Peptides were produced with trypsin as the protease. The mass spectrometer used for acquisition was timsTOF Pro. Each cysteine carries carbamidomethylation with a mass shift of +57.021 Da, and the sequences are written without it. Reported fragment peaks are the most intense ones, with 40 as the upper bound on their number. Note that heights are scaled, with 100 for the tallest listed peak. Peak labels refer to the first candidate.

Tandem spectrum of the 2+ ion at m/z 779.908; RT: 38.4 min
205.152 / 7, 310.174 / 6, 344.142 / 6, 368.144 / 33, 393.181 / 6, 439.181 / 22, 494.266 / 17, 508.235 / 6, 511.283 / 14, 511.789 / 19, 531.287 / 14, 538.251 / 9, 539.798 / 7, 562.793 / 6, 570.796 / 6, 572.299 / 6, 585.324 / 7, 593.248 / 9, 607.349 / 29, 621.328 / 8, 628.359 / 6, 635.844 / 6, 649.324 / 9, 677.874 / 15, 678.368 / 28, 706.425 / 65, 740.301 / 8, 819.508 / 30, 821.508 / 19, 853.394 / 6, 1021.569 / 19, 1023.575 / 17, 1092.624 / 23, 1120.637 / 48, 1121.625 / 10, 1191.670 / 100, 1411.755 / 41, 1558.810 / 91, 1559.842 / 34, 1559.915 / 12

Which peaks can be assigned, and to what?
  368.144 y3+
  439.181 y4+
  538.251 y5+
  740.301 y7+
  853.394 y8+
  494.266 b4+
  607.349 b5+
  706.425 b6+
  819.508 b7+
  1021.569 b9+
  511.283 b9++
  1120.637 b10+
  1191.670 b11+
  677.874 b12++
  1411.755 b13+
  1558.810 parent+

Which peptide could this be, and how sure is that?
#1 KHDLLVISDVAYGE | secure, 99%

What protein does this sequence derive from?
Aminotransferase (CCNA_01446, A0A0H3C7C8), residues 197 to 210.

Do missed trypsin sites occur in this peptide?
Cleavage did not occur after K1; the total is 1.

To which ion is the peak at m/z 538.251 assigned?
m/z 538.251 is labelled y5+, which refers to the last 5 residues (VAYGE), charge 1+.

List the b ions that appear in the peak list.
b4, b5, b6, b7, b9, b10, b11, b12 and b13.